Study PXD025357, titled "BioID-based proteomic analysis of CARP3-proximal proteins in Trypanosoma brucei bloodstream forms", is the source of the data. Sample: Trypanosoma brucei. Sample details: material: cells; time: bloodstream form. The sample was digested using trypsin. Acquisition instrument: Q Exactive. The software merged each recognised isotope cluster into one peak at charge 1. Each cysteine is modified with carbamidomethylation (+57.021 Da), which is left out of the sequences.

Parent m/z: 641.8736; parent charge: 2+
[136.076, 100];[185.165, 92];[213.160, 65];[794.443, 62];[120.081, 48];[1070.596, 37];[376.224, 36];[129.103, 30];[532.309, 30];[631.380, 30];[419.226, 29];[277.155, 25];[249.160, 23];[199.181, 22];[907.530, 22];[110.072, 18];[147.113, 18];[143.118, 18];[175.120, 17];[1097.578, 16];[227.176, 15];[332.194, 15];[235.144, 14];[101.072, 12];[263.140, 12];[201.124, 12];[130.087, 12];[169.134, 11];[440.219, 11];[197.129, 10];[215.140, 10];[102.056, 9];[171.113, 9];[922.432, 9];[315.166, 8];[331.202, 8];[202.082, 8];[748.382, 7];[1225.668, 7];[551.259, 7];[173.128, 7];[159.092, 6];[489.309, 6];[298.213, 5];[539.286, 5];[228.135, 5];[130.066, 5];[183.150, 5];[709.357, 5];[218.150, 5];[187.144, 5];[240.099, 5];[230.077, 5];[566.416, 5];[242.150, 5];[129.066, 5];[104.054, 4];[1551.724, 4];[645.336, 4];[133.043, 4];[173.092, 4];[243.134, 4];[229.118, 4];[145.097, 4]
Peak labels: y1 +K (147.113); y2 +A (218.150); y3 +N (332.194); y4 +S (419.226); y5 +L (532.309); y6 +V (631.380); y7 +Y (794.443); y8 +L (907.530); y9 +Y (1070.596); b2 +LV (213.160); b3 +Y (376.224); b4 +L (489.309); y1-H2O (129.103); y1-NH3 (130.087); y2-NH3 (201.124); y3-NH3 (315.166); a2 (185.165); int. SN (202.082); int. VY-CO (235.144); int. YL-CO (249.160); int. VY (263.140); int. YL (277.155); int. YLY (440.219); int. VYLY (539.286); Y immonium (136.076)
What it could be:
1. LVYLYVLSNAK: confident
Mass error: -0.5 ppm
Backbone bonds with an ion: 9 of 10
Protein match: AP complex subunit beta (Tb10.6k15.2500, Q38AG0)
Location: 86-96
Organism: Trypanosoma brucei